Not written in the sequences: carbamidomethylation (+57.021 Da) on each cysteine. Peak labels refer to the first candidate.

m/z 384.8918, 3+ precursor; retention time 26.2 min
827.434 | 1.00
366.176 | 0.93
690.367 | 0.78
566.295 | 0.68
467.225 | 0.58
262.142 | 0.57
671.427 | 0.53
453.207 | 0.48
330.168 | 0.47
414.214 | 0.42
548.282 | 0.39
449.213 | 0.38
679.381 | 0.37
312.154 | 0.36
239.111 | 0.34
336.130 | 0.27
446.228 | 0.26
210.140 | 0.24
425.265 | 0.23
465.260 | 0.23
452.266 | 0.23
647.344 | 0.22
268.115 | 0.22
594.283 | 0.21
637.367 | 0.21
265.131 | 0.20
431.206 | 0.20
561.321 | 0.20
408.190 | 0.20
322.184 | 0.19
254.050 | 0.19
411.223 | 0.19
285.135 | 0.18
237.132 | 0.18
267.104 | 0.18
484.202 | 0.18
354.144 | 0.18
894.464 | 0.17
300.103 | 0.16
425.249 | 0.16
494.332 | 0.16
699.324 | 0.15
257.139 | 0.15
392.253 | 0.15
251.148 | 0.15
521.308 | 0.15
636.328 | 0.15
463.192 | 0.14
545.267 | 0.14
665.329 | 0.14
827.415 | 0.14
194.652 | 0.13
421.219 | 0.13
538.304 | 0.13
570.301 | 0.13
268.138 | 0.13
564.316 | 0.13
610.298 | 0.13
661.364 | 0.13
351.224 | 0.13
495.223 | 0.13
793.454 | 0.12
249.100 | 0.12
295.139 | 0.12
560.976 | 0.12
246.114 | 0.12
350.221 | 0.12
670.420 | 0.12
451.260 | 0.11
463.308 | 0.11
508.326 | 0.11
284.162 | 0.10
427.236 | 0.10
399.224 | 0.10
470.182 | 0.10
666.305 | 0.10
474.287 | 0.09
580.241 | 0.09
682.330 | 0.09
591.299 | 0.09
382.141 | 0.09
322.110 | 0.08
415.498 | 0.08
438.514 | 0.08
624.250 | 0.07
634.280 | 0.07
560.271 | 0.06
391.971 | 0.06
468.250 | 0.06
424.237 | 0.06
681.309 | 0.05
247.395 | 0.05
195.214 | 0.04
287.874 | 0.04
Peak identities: 262.142 (y2); 414.214 (y7^2+); 463.308 (b4); 474.287 (y4); 561.321 (y5); 661.364 (b6-18); 679.381 (b6); 690.367 (y6); 827.434 (y7)
Peptide call: LIVHESLVDK
How sure: 99%
Modified residues: none; Molecular formula: C52H89N13O16; Calculated monoisotopic mass: 1151.6550 Da; Error: -1.3 ppm; Cleavages seen: 5 of 9; Protein match: aldehyde dehydrogenase (NAD(+)) (CCNA_01274, A0A0H3C7Q9); Taxon: Caulobacter vibrioides; Neutral mass: 1151.654 Da

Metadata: Source species: Caulobacter vibrioides NA1000. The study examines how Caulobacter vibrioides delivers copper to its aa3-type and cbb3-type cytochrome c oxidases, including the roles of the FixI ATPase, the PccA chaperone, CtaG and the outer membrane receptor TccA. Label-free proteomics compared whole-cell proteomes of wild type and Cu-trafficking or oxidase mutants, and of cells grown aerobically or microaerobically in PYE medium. Protein digestion was performed with trypsin. Acquisition was done on timsTOF Pro.